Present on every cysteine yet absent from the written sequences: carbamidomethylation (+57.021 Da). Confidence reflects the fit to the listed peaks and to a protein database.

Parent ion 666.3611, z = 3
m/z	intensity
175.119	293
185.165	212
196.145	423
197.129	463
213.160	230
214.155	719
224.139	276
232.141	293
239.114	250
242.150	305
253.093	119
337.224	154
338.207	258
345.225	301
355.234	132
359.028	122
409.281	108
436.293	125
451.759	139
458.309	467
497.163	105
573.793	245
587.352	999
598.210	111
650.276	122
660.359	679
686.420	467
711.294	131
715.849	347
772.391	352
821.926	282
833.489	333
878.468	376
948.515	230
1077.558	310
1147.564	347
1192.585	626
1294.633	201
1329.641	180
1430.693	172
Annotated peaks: y1 at 175.12 | internal LV-28 at 185.17 | internal LV at 213.16 | a2 at 214.16 | b2-18 at 224.14 | y2 at 232.14 | internal TH at 239.11 | b2 at 242.15 | internal HD at 253.09 | b3-18 at 337.22 | b3-17 at 338.21 | y3 at 345.23 | b3 at 355.23 | b4-18 at 436.29 | b8-18^2 at 451.76 | y4 at 458.31 | internal HDED at 497.16 | b10-18^2 at 573.79 | y5 at 587.35 | p-18^3 at 660.36 | y6 at 686.42 | y12^2 at 715.85 | y13^2 at 772.39 | y14^2 at 821.93 | y7 at 833.49 | y15^2 at 878.47 | y8 at 948.52 | y9 at 1077.56 | b10-17 at 1147.56 | y10 at 1192.59 | b11-17 at 1294.63 | y11 at 1329.64 | y12 at 1430.69
Interpretation: QLLVITHDEDFVELLGR
Estimated confidence: 0.99
Formula: C90H145N23O28; Calculated mass: 1996.0629 Da; Cleavages seen: 15 of 16; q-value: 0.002; Protein match: DNA repair protein RAD50 (RAD50, Q92878); Location: 1263-1279; Organism: Homo sapiens; Observed mass: 1996.061 Da

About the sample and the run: Sample species: Homo sapiens. The sample: material: purified recombinant MRN complex with ATM and DNA; strain: Expi293F (expression host); treatment: BS3 crosslinking with 80 bp dsDNA, ATP and ATM; extract: in-gel trypsin digest. Digestion enzyme: trypsin. Acquired on Orbitrap Exploris 480. Fragment peaks have been charge-reduced to 1+ wherever their charge could be determined.